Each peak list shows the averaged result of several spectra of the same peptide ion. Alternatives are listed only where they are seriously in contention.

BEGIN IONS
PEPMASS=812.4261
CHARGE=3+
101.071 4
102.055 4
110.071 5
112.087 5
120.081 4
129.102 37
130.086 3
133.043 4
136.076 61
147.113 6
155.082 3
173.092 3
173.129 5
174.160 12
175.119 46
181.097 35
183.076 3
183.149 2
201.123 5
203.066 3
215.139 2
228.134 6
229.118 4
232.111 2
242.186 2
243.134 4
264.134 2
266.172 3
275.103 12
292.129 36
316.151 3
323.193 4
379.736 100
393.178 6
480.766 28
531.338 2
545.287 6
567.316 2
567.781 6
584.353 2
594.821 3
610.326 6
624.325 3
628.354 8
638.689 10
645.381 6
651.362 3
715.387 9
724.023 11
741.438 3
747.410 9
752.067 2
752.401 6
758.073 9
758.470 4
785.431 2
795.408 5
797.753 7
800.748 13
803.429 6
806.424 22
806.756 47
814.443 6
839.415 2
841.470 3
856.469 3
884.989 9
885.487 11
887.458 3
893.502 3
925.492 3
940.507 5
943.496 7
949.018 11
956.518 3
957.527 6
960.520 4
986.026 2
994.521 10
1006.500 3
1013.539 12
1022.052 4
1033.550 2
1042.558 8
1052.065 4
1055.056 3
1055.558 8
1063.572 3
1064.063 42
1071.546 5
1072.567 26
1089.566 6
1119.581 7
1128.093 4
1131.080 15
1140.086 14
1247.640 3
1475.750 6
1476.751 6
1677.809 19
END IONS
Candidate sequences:
1. YQTEQSLRQLVESDINSLRR	firm
Calculated mass: 2434.2564 Da
Matched intensity: 70%
Cleavages seen: 14 of 19
Protein match: Keratin, type I cuticular Ha3-II (KRT33B, Q14525)
Residues: 145-164
Taxon: Homo sapiens
Order not shown by the fragments: S6-R8, S13-D14, S17-R19
Fragment matches: 175.119 y1, 531.338 y4, 266.172 y4++, 645.381 y5, 323.193 y5++, 758.470 y6, 379.736 y6++, 960.520 y8, 480.766 y8++, 1089.566 y9, 545.287 y9++, 594.821 y10++, 651.362 y11++, 715.387 y12++, 893.502 y15++, 957.527 y16++, 1022.052 y17++, 1072.567 y18++, 758.073 y19+++, 292.129 b2, 393.178 b3, 1006.500 b8, 567.781 b9++, 1247.640 b10, 624.325 b10++, 1475.750 b12, 1677.809 b14, 839.415 b14++, 1131.080 b19++, 628.354 y5-NH3, 741.438 y6-NH3, 856.469 y7-NH3, 943.496 y8-NH3, 1071.546 y9-H2O, 841.470 y14-NH3++, 884.989 y15-NH3++, 949.018 y16-NH3++, 1013.539 y17-NH3++, 1063.572 y18-H2O++, 1064.063 y18-NH3++, 1128.093 y19-NH3++, 275.103 b2-NH3, 264.134 a2, 806.424 prec-H2O+++, 806.756 prec-NH3+++, 173.129 SL-CO internal, 201.123 SL internal, 203.066 SD internal, 228.134 IN internal, 229.118 VE internal, 316.151 VES internal, 101.071 Imm-Q, 102.055 Imm-E, 112.087 Imm-R-NH3, 136.076 Imm-Y, 885.487 y15-NH3++ isotope, 1476.751 b12 isotope

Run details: Sample organism: Homo sapiens. Note that fragmentation was by HCD.